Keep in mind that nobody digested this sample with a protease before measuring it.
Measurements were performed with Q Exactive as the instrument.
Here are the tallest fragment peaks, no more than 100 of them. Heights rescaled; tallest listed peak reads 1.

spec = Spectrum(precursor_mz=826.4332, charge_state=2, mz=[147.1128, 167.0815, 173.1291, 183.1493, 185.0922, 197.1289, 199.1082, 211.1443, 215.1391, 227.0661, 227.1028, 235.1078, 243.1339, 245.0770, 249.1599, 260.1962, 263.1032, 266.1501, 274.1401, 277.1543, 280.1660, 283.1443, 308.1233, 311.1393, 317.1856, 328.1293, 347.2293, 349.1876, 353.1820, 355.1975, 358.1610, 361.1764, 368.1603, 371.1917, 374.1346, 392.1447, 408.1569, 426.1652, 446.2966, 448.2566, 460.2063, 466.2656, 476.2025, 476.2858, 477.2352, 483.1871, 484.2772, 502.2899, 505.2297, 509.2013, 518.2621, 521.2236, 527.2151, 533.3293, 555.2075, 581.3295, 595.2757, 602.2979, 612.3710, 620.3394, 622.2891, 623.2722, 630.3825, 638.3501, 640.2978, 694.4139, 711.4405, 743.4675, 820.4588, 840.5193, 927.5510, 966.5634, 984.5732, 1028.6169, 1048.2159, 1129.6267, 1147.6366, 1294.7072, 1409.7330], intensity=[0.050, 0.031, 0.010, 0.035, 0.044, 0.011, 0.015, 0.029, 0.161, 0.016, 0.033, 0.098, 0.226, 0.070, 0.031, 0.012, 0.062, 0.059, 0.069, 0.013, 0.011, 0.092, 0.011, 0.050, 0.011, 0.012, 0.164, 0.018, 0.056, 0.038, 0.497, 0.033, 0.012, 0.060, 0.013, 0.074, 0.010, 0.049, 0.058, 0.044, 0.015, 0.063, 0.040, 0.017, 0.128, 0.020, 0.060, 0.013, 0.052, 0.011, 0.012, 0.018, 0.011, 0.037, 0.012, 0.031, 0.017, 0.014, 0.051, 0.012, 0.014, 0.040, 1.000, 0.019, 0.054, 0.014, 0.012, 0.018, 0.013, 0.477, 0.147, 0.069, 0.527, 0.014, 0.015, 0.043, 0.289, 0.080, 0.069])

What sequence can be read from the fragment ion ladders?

Taking the precursor at m/z 826.4332 with its charge of 2+, we get a neutral mass of 1650.852 Da.

Beginning at water plus a proton (19.018), read the y ions from the C-terminus:
y1 147.1128: +128.0950 = K
y2 260.1962: +113.0834 = L/I
y3 347.2293: +87.0331 = S
y4 446.2966: +99.0673 = V
y5 533.3293: +87.0327 = S
y6 630.3825: +97.0532 = P
y7 743.4675: +113.0850 = L/I
y8 840.5193: +97.0518 = P
y9 927.5510: +87.0317 = S
y10 984.5732: +57.0222 = G
y11 1147.6366: +163.0634 = Y
y12 1294.7072: +147.0706 = F
y13 1409.7330: +115.0258 = D
Beyond the last y ion, up to the whole peptide (MH+): 242.13 = a mass that would fit E + L/I, or K + N

b ladder as read from the N-terminus, with a proton (1.007) as the base:
b2 243.1339: +242.1266 = a mass that would fit E + L/I, or K + N
b3 358.1610: +115.0271 = D
b4 505.2297: +147.0687 = F

These singly charged ions give only part of the sequence: [242.1266 Da]DFYGSPLPSVSLK. Any L could be I.

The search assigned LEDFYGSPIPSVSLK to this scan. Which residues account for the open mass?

- LE: calculated 242.127, observed 242.1266
Its calculated mass is 1650.850 Da, and the precursor gives 1650.852.

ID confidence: 0.99
Assigned peaks: 147.1128 [y1], 167.0815 [internal-SP-H2O], 183.1493 [internal-PI-CO], 185.0922 [internal-SP], 211.1443 [internal-PI], 215.1391 [a2], 227.0661 [internal-ED-H2O], 235.1078 [internal-DF-CO], 243.1339 [b2], 245.0770 [internal-ED], 260.1962 [y2], 263.1032 [internal-DF], 274.1401 [internal-SVS], 283.1443 [internal-FY-CO], 308.1233 [internal-YGS], 311.1393 [internal-FY], 347.2293 [y3], 355.1975 [internal-GSPI], 358.1610 [b3], 368.1603 [internal-FYG], 371.1917 [internal-PSVS], 374.1346 [internal-EDF-H2O], 392.1447 [internal-EDF], 426.1652 [internal-DFY], 446.2966 [y4], 477.2352 [a4], 483.1871 [internal-DFYG], 484.2772 [y10-NH3++], 505.2297 [b4], 533.3293 [y5], 555.2075 [internal-EDFY], 581.3295 [internal-PIPSVS], 612.3710 [y6-H2O], 630.3825 [y6], 743.4675 [y7], 840.5193 [y8], 927.5510 [y9], 966.5634 [y10-H2O], 984.5732 [y10], 1129.6267 [y11-H2O], 1147.6366 [y11], 1294.7072 [y12], 1409.7330 [y13]